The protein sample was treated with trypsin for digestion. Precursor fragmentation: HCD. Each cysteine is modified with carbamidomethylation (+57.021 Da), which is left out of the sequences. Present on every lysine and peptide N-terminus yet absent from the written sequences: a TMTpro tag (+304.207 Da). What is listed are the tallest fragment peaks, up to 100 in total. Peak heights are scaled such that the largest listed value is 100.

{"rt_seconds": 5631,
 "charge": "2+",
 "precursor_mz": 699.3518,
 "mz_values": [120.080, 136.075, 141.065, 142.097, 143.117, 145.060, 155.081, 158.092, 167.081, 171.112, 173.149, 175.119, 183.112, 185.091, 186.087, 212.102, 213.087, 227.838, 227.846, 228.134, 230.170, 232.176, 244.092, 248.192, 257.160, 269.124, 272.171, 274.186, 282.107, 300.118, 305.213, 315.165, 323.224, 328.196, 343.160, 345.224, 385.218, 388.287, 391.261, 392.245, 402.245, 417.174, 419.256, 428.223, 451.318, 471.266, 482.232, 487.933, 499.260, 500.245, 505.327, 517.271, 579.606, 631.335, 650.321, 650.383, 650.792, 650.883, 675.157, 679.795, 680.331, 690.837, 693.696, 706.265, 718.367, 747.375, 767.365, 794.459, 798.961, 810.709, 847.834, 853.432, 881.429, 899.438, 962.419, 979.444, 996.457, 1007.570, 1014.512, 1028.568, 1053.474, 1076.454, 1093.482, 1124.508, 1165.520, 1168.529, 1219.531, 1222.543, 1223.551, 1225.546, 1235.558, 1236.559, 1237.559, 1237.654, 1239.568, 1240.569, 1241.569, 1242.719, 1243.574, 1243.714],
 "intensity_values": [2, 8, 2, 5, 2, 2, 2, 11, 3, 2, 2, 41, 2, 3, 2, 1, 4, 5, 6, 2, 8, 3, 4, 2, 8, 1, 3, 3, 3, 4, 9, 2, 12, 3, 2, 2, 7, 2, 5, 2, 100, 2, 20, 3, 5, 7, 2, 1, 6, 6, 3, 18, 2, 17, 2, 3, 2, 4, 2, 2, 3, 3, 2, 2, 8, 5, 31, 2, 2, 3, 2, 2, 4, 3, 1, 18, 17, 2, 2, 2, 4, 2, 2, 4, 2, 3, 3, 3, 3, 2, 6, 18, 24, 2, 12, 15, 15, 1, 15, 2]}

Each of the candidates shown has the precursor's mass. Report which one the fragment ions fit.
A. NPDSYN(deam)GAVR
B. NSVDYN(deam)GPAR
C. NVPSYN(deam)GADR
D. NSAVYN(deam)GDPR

A
The b and y ions that match come to 15 for A, 3 for B, 3 for C and 4 for D.

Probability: 0.99
Peaks accounted for: y1 = 175.119; y2 = 274.186; y3 = 345.224; y4 = 402.245; y5 = 517.271; y6 = 680.331; y7 = 767.365; y9 = 979.444; b1 = 419.256; b3 = 631.335; b4 = 718.367; b5 = 881.429; b6 = 996.457; b7 = 1053.474; b8 = 1124.508; y1-NH3 = 158.092; y2-NH3 = 257.160; y3-NH3 = 328.196; y4-NH3 = 385.218; y5-NH3 = 500.245; y9-NH3 = 962.419; a1 = 391.261; a5 = 853.432; prec-NH3 2+ = 690.837; int(AV-CO) = 143.117; int(AV) = 171.112; int(PD-CO) = 185.091; int(PD) = 213.087; int(GAV) = 228.134; int(N(deam)GA) = 244.092; int(PDS-H2O) = 282.107; int(PDS) = 300.118; int(N(deam)GAV) = 343.160; imm(Y) = 136.075; whole tag = 305.213